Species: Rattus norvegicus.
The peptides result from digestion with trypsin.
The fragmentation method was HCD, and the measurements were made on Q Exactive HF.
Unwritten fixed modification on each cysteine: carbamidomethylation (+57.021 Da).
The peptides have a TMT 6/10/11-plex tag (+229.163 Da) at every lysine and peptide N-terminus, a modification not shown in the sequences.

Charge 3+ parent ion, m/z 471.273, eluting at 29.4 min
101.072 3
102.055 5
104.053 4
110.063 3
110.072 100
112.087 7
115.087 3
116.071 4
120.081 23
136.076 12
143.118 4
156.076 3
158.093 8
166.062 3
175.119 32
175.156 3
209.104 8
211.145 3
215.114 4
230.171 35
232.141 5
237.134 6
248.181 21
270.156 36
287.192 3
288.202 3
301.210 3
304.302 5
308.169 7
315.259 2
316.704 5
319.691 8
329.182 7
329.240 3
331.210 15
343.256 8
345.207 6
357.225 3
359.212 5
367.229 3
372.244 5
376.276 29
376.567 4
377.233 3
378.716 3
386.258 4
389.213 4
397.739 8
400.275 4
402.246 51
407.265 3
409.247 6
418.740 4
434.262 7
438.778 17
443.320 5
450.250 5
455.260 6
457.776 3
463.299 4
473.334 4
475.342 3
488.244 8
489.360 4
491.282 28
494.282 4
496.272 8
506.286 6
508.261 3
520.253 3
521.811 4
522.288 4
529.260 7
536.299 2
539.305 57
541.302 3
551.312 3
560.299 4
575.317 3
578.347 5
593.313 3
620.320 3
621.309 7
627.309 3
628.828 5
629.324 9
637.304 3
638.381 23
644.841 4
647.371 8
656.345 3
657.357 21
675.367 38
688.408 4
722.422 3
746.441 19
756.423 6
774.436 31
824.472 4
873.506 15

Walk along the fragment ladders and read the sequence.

The precursor ion at m/z 471.273 carries charge 3+, so its neutral mass is 1410.797 Da.

From the C-terminus, the y series, with water plus one proton (19.018) as its origin:
y1 175.119: +156.101 = R
y2 232.141: +57.022 = G
y3 331.210: +99.069 = V
y4 402.246: +71.036 = A
y5 539.305: +137.059 = H
y? 824.472: +285.167 = a gap that could be V + W
Last y ion to MH+: 587.33 = a gap, not read here

b ions in order from the N-terminus, measured from a proton (1.007):
b1 287.192: +286.185 = G with the terminal +229.16
b2 434.262: +147.070 = F
b3 491.282: +57.020 = G
b5 675.367: +184.085 = a gap that could be P + S
b6 774.436: +99.069 = V
b7 873.506: +99.070 = V

Joining the ladders at b 491.282 and y 824.472: 97.06 = P
Joining the ladders at b 675.367 and y 824.472: 87.03 = S

Spectrum assigned to GFGPSVVHAVGR (calc. 1410.793 Da).

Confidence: 0.99
What each peak is:
| m/z | ion |
|---|---|
| 110.072 | imm. H |
| 112.087 | imm. R-NH3 |
| 120.081 | imm. F |
| 158.093 | y1-NH3 |
| 175.119 | y1 |
| 209.104 | internal HA |
| 215.114 | y2-NH3 |
| 230.171 | whole tag |
| 232.141 | y2 |
| 237.134 | internal VH |
| 270.156 | y5++ |
| 287.192 | b1 |
| 308.169 | internal VHA |
| 319.691 | y6++ |
| 331.210 | y3 |
| 402.246 | y4 |
| 434.262 | b2 |
| 491.282 | b3 |
| 539.305 | y5 |
| 541.302 | b9++ |
| 647.371 | a5 |
| 657.357 | b5-H2O |
| 675.367 | b5 |
| 746.441 | a6 |
| 756.423 | b6-H2O |
| 774.436 | b6 |
| 824.472 | y8 |
| 873.506 | b7 |